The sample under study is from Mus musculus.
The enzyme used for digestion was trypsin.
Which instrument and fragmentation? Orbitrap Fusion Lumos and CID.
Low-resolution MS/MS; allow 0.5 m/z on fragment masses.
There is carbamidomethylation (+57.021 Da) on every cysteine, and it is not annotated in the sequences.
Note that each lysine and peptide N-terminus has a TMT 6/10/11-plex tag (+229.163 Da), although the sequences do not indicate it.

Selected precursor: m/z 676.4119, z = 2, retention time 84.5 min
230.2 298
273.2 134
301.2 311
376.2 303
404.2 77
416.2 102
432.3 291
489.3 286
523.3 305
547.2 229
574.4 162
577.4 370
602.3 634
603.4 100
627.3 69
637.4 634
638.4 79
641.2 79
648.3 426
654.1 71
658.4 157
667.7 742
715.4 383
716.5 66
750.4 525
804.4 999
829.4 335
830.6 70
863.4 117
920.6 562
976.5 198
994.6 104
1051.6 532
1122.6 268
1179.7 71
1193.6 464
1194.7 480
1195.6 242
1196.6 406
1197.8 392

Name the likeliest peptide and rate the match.
AMGLLNFK (firm, 99%)

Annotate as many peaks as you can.
273.2 [a1] | 301.2 [b1] | 376.2 [y1] | 404.2 [a2] | 432.3 [b2] | 489.3 [b3] | 523.3 [y2] | 574.4 [a4] | 602.3 [b4] | 603.4 [b4 M+1] | 637.4 [y3] | 638.4 [y3 M+1] | 667.7 [precursor-H2O^2+] | 715.4 [b5] | 716.5 [b5 M+1] | 750.4 [y4] | 829.4 [b6] | 863.4 [y5] | 920.6 [y6] | 976.5 [b7] | 1051.6 [y7]

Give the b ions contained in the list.
b1, b2, b3, b4, b5, b6 and b7.

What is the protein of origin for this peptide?
Citramalyl-CoA lyase, mitochondrial (Clybl, Q8R4N0), residues 171 to 178.

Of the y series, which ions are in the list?
y1, y2, y3, y4, y5, y6 and y7.